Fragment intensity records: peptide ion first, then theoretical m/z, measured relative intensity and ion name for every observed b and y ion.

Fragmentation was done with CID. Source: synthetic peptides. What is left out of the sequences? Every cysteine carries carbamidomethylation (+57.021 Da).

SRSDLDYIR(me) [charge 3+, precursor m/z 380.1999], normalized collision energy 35
837.37 ... 1.0% [b7]
674.31 ... 18.0% [b6]
580.31 ... 30.0% [y4]
559.28 ... 23.0% [b5]
475.73 ... 5.0% [b8++]
465.28 ... 62.0% [y3]
448.23 ... 2.0% [y7++]
446.20 ... 14.0% [b4]
419.19 ... 43.0% [b7++]
404.71 ... 7.0% [y6++]
347.20 ... 3.0% [y5++]
337.66 ... 100.0% [b6++]
302.22 ... 45.0% [y2]
290.66 ... 34.0% [y4++]
280.15 ... 39.0% [b5++]
244.14 ... 3.0% [b2]
233.14 ... 31.0% [y3++]
223.60 ... 2.0% [b4++]
189.13 ... 25.0% [y1]

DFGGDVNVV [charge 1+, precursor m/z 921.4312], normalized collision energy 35
806.40 ... 1.0% [y8]
804.35 ... 100.0% [b8]
705.28 ... 9.0% [b7]
659.34 ... 3.0% [y7]
591.24 ... 12.0% [b6]
492.17 ... 1.0% [b5]

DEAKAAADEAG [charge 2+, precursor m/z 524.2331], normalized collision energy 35
901.39 ... 21.0% [b9]
803.39 ... 8.0% [y9]
772.35 ... 7.0% [b8]
732.35 ... 3.0% [y8]
657.32 ... 16.0% [b7]
604.26 ... 3.0% [y7]
586.28 ... 15.0% [b6]
533.22 ... 1.0% [y6]
515.25 ... 11.0% [b5]
486.72 ... 100.0% [b10++]
466.72 ... 1.0% [y10++]
462.18 ... 10.0% [y5]
451.20 ... 23.0% [b9++]
444.21 ... 4.0% [b4]
391.15 ... 7.0% [y4]
386.68 ... 4.0% [b8++]
329.16 ... 1.0% [b7++]
316.11 ... 6.0% [b3]
276.12 ... 2.0% [y3]
258.13 ... 2.0% [b5++]
245.08 ... 8.0% [b2]

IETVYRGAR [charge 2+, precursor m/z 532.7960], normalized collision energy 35
890.47 ... 14.0% [b8]
822.46 ... 5.0% [y7]
819.44 ... 2.0% [b7]
762.41 ... 9.0% [b6]
721.41 ... 2.0% [y6]
622.34 ... 5.0% [y5]
606.31 ... 7.0% [b5]
476.25 ... 11.0% [y8++]
459.28 ... 3.0% [y4]
445.74 ... 2.0% [b8++]
443.25 ... 3.0% [b4]
411.73 ... 100.0% [y7++]
410.22 ... 1.0% [b7++]
361.21 ... 5.0% [y6++]
344.18 ... 7.0% [b3]
311.67 ... 4.0% [y5++]
303.18 ... 10.0% [y3]
243.13 ... 12.0% [b2]
175.12 ... 13.0% [y1]

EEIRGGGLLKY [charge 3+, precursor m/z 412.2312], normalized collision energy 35
707.41 ... 2.9% [y7]
650.39 ... 5.9% [y6]
642.32 ... 5.9% [b6]
593.37 ... 26.5% [y5]
536.34 ... 17.7% [y4]
528.28 ... 2.9% [b4]
527.31 ... 2.9% [b10++]
488.80 ... 17.7% [y9++]
432.26 ... 94.1% [y8++]
423.26 ... 100.0% [y3]
354.21 ... 17.7% [y7++]
325.70 ... 23.5% [y6++]
321.66 ... 2.9% [b6++]
310.18 ... 17.7% [y2]
297.19 ... 29.4% [y5++]
268.68 ... 20.6% [y4++]
212.13 ... 5.9% [y3++]
182.08 ... 55.9% [y1]

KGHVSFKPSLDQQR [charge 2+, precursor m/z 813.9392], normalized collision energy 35
1452.76 ... 3.0% [b13]
1324.70 ... 2.0% [b12]
1304.70 ... 12.0% [y11]
1205.63 ... 50.0% [y10]
1196.64 ... 35.0% [b11]
1118.60 ... 20.0% [y9]
1081.62 ... 3.0% [b10]
971.53 ... 26.0% [y8]
843.43 ... 100.0% [y7]
784.45 ... 46.0% [b7]
749.89 ... 42.0% [y13++]
746.38 ... 4.0% [y6]
726.88 ... 3.0% [b13++]
721.38 ... 35.0% [y12++]
659.35 ... 3.0% [y5]
656.35 ... 21.0% [b6]
652.85 ... 4.0% [y11++]
603.32 ... 1.0% [y10++]
546.26 ... 4.0% [y4]
509.28 ... 5.0% [b5]
431.24 ... 35.0% [y3]
422.25 ... 13.0% [b4]
323.18 ... 4.0% [b3]

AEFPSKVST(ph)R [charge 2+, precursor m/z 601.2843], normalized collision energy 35
1027.45 ... 1.0% [b9]
1001.48 ... 3.0% [y8]
854.41 ... 25.0% [y7]
846.44 ... 5.0% [b8]
759.40 ... 5.0% [b7]
757.36 ... 6.0% [y6]
670.33 ... 3.0% [y5]
660.34 ... 3.0% [b6]
565.77 ... 12.0% [y9++]
542.23 ... 8.0% [y4]
532.24 ... 1.0% [b5]
514.23 ... 3.0% [b9++]
501.24 ... 100.0% [y8++]
445.21 ... 4.0% [b4]
443.16 ... 42.0% [y3]
427.71 ... 77.0% [y7++]
379.18 ... 18.0% [y6++]
356.13 ... 2.0% [y2]
348.16 ... 9.0% [b3]
330.67 ... 2.0% [b6++]
201.09 ... 7.0% [b2]
175.12 ... 3.0% [y1]

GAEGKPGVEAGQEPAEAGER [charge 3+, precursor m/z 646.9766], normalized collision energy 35
1210.57 ... 11.0% [b13]
1081.53 ... 5.0% [b12]
1043.48 ... 3.0% [y10]
986.45 ... 4.0% [y9]
953.47 ... 8.0% [b11]
905.93 ... 7.0% [y18++]
896.45 ... 12.0% [b10]
882.91 ... 3.0% [b19++]
858.40 ... 20.0% [y8]
841.41 ... 11.0% [y17++]
825.41 ... 11.0% [b9]
789.87 ... 5.0% [b17++]
754.35 ... 6.0% [b16++]
748.85 ... 16.0% [y15++]
729.35 ... 100.0% [y7]
696.37 ... 6.0% [b8]
689.83 ... 2.0% [b15++]
632.30 ... 5.0% [y6]
622.28 ... 4.0% [y12++]
605.79 ... 48.0% [b13++]
597.30 ... 10.0% [b7]
561.26 ... 8.0% [y5]
557.76 ... 8.0% [y11++]
541.27 ... 13.0% [b12++]
522.24 ... 5.0% [y10++]
493.73 ... 6.0% [y9++]
477.24 ... 3.0% [b11++]
448.73 ... 3.0% [b10++]
443.22 ... 11.0% [b5]
432.22 ... 12.0% [y4]
429.70 ... 3.0% [y8++]
413.21 ... 1.0% [b9++]
365.18 ... 33.0% [y7++]
361.18 ... 7.0% [y3]
316.65 ... 1.0% [y6++]
315.13 ... 5.0% [b4]
258.11 ... 2.0% [b3]